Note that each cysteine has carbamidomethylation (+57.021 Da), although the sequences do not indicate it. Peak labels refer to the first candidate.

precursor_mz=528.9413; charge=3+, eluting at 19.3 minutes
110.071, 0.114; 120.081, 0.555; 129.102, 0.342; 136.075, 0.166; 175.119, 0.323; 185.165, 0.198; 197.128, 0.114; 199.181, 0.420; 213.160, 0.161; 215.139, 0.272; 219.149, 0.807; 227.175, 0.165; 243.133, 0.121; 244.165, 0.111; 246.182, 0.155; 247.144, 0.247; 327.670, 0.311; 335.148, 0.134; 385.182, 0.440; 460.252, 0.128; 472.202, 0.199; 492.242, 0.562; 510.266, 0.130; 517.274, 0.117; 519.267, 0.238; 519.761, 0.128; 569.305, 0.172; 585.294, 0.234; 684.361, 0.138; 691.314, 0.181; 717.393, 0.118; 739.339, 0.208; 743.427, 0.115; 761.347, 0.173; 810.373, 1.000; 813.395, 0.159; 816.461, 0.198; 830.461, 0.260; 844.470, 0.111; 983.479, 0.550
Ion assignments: 175.119 is y1; 517.274 is y4; 717.393 is y6; 816.461 is y7; 327.670 is b5(2+); 385.182 is b6(2+)
First choice: RRPEDDVSIENVR
Estimated probability: 90%
PTMs: none | Bond coverage: 5 of 12 | Protein match: Peroxisomal multifunctional enzyme type 2 (PSYICH_LOCUS8535, A0A9P0GF57) | Location: 258-270 | Order not fixed by the main ion series: R1-D5, S8-I9, E10-V12

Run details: Sample organism: Psylliodes chrysocephalus. Conditions of this sample: material: whole body, adult females (pool of 4). Digestion protease: trypsin. MS instrument: Q Exactive | fragmentation: HCD.